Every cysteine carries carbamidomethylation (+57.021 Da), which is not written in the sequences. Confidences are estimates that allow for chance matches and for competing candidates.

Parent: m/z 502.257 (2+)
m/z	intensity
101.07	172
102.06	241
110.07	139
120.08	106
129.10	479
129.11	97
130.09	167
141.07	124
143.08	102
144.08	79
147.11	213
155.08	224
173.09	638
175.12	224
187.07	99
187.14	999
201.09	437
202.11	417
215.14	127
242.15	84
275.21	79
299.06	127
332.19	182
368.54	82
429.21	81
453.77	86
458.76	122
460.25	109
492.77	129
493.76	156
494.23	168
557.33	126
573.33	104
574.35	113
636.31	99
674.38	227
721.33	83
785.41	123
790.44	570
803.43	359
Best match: AEETLQNAK
Reliability: confident
Chemical formula: C41H70N12O17 | Theoretical neutral mass: 1002.4982 Da | Intensity explained: 42% | Cleavages seen: 6 of 8 | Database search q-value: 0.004 | Protein match: ATP synthase epsilon chain (atpC, Q2STF0) | Protein positions: 101-109 | Residues the ladder does not order: A1-E2, N7-A8
Peak annotations:
101.07	immonium Q
102.06	immonium E
129.10	y1-H2O
130.09	y1-NH3
147.11	y1
173.09	a2
201.09	b2
332.19	y3
460.25	y4
573.33	y5
674.38	y6
785.41	y7-H2O
803.43	y7

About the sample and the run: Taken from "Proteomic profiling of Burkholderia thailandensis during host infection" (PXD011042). Organisms in this study: Homo sapiens and Burkholderia thailandensis. Sample details: extract: total lysate (input); fraction: gel band 10. Protease used: trypsin. Instrument for these spectra: Q Exactive.